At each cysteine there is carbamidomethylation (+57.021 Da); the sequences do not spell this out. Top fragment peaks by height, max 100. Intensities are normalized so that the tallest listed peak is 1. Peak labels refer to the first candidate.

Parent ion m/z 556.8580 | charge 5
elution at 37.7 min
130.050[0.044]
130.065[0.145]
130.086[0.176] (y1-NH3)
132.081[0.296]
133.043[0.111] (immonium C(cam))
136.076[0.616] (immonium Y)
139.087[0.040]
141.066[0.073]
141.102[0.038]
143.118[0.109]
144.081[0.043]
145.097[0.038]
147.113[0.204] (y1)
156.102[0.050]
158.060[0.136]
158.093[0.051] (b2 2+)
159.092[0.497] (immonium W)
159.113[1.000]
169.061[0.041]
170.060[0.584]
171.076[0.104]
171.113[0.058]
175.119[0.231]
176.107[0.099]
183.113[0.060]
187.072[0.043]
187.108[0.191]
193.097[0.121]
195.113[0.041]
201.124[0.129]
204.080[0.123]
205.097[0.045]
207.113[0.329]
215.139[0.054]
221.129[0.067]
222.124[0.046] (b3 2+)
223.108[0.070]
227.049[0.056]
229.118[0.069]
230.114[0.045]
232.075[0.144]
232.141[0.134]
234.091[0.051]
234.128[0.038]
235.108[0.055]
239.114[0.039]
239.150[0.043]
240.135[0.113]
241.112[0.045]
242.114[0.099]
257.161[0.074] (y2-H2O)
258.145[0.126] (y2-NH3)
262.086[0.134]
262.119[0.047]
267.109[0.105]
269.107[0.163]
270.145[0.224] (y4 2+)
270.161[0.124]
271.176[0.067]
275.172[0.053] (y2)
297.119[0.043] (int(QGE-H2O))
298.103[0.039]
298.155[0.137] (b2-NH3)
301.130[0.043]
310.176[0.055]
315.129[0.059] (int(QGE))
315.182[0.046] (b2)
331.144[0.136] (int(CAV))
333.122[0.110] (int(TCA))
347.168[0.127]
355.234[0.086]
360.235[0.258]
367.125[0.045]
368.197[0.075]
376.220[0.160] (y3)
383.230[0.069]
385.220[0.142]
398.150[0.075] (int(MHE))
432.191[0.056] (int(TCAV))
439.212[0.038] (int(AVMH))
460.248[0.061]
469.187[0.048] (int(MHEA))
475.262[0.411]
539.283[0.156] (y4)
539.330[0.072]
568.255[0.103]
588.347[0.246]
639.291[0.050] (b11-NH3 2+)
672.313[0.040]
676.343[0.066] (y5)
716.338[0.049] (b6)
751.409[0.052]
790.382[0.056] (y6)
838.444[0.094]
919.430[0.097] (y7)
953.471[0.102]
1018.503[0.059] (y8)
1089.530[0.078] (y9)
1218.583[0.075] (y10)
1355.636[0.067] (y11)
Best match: WKQGESFTCAVMHEAVENHYTQK
Certainty: firm, 99%
Modifications: only the fixed ones
Formula: C121H178N34O38S2
Calculated mass: 2779.2483 Da
Precursor mass error: +1.9 ppm
Share of listed intensity explained: 32%
Cleavages seen: 14 of 22
Taxon: Equus caballus
Observed mass: 2779.254 Da

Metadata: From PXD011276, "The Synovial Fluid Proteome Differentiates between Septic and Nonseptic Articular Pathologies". The sample analysed here came from Equus caballus. Recorded for this sample: material: synovial fluid; health: osteoarthritis; extract: ProteoMiner low-abundance protein enrichment, on-bead tryptic digest. Digest: trypsin. Spectrometer: Q Exactive.